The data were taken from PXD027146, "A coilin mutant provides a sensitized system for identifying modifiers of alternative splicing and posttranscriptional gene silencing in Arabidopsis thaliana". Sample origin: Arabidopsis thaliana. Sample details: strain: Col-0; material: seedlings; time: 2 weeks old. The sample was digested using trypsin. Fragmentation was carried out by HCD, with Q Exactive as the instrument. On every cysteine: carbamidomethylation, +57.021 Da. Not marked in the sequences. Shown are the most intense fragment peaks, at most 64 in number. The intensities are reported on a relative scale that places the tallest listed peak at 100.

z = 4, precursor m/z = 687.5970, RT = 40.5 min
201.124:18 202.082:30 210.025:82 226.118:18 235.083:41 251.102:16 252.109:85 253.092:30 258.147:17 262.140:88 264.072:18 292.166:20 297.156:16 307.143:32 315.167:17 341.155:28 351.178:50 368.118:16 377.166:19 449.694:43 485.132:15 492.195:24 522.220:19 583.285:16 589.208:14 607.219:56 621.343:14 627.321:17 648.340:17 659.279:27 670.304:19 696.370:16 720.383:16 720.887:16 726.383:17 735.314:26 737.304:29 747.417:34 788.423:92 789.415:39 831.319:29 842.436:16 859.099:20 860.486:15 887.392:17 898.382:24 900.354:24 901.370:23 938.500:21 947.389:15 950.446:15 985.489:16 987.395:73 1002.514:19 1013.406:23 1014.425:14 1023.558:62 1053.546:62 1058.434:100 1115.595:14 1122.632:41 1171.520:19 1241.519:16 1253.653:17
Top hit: TADGDEGGKHQLITATVN[Deamidated]GGKLYICK
Chance of being right: 85%
Competing matches: -
Error: -0.3 ppm
Matched intensity: 12%
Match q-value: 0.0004
Fragment ions:
201.124 18 ?
202.082 30 ?
210.025 82 ?
226.118 18 ?
235.083 41 ?
251.102 16 ?
252.109 85 ?
253.092 30 ?
258.147 17 ?
262.140 88 ?
264.072 18 ?
292.166 20 ?
297.156 16 ?
307.143 32 y2
315.167 17 ?
341.155 28 ?
351.178 50 ?
368.118 16 ?
377.166 19 ?
449.694 43 ?
485.132 15 ?
492.195 24 ?
522.220 19 ?
583.285 16 y4
589.208 14 b6
607.219 56 ?
621.343 14 ?
627.321 17 y11^2
648.340 17 ?
659.279 27 ?
670.304 19 ?
696.370 16 y5
720.383 16 y20^3
720.887 16 ?
726.383 17 ?
735.314 26 ?
737.304 29 ?
747.417 34 ?
788.423 92 ?
789.415 39 ?
831.319 29 ?
842.436 16 ?
859.099 20 y24^3
860.486 15 ?
887.392 17 ?
898.382 24 ?
900.354 24 ?
901.370 23 ?
938.500 21 y8
947.389 15 ?
950.446 15 ?
985.489 16 ?
987.395 73 ?
1002.514 19 ?
1013.406 23 ?
1014.425 14 ?
1023.558 62 ?
1053.546 62 y9
1058.434 100 ?
1115.595 14 ?
1122.632 41 ?
1171.520 19 ?
1241.519 16 ?
1253.653 17 y11